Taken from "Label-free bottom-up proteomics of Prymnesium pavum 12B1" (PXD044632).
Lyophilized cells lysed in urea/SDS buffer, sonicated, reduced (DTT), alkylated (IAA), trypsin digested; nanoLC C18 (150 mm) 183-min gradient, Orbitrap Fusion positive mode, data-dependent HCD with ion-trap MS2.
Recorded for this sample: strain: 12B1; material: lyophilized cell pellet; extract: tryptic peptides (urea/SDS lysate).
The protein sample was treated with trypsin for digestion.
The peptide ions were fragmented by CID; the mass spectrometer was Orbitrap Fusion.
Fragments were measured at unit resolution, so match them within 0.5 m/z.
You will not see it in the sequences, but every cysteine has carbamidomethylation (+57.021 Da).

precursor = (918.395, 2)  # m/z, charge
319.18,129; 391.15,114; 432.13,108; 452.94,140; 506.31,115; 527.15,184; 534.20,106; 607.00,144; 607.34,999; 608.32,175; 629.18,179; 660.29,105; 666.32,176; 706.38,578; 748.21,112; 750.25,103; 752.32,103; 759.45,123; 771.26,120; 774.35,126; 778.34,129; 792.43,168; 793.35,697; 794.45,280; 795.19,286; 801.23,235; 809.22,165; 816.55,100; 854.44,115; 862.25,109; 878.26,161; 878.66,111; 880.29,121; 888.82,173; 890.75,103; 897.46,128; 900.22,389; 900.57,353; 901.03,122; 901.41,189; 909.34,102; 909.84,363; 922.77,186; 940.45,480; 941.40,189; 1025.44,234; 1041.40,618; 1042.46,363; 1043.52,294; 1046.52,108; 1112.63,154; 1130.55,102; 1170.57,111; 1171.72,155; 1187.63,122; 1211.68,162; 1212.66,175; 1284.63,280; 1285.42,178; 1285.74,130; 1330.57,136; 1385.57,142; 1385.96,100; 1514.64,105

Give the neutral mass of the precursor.
It is 1834.775 Da, since (m/z − 1.00728) × 2 gives that value.

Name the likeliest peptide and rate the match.
AYSETNETFSVTDSER
P(correct): 0.99

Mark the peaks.
607.34 = y(5)+, 793.35 = y(7)+, 1041.40 = y(9)+, 706.38 = y(6)+, 940.45 = y(8)+, 1042.46 = y(9)+ M+1, 909.84 = precursor-H2O++, 1284.63 = y(11)+, 794.45 = y(7)+ M+1, 1025.44 = b(9)-H2O+, 941.40 = y(8)+ M+1, 666.32 = b(6)+, 608.32 = y(5)+ M+1, 1385.57 = y(12)+, 1330.57 = b(12)+, 778.34 = b(7)-NH3+, 506.31 = y(4)+, 391.15 = y(3)+, 1170.57 = y(10)+, 534.20 = b(5)-H2O+, 1514.64 = y(13)+ or b(14)-H2O+, 1130.55 = b(10)+

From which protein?
Tubby C-terminal domain-containing protein (AB1Y20_006407, A0AB34J4Q4), residues 167 to 182.

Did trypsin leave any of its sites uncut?
None present.

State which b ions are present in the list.
b6, b10 and b12.